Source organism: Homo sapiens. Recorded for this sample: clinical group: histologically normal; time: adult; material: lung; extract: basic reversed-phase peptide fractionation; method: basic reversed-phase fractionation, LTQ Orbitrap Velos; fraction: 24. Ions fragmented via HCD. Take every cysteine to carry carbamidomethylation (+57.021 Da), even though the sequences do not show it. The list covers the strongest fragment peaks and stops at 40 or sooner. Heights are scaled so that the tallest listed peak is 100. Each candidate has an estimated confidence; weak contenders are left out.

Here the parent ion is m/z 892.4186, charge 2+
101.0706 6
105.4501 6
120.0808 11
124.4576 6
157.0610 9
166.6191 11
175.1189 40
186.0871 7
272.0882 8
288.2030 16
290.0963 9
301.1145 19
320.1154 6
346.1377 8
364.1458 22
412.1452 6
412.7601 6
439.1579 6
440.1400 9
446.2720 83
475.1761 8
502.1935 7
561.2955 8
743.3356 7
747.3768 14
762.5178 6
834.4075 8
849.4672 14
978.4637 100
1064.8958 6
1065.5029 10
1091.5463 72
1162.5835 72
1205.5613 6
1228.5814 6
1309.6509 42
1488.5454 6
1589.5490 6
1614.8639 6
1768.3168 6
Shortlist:
1. SSDGQFALSGSWDGTLR, confident
PTMs: none
Bonds covered: 11 of 16
From protein: Small ribosomal subunit protein RACK1 (RACK1, P63244)
Position in protein: 72-88
Protein's organism: Homo sapiens
Observed mass: 1782.823 Da
Annotation: y9 (978.4637), y4 (446.2720), y10 (1091.5463), y11 (1162.5835), y12 (1309.6509), y1 (175.1189), internal-DGQ (301.1145), y2 (288.2030), y6 (747.3768), immonium F (120.0808), b2-18 (157.0610), b3 (290.0963), b3-18 (272.0882), y5 (561.2955), b5 (475.1761), y7 (834.4075), internal-GQ (186.0871), immonium Q (101.0706)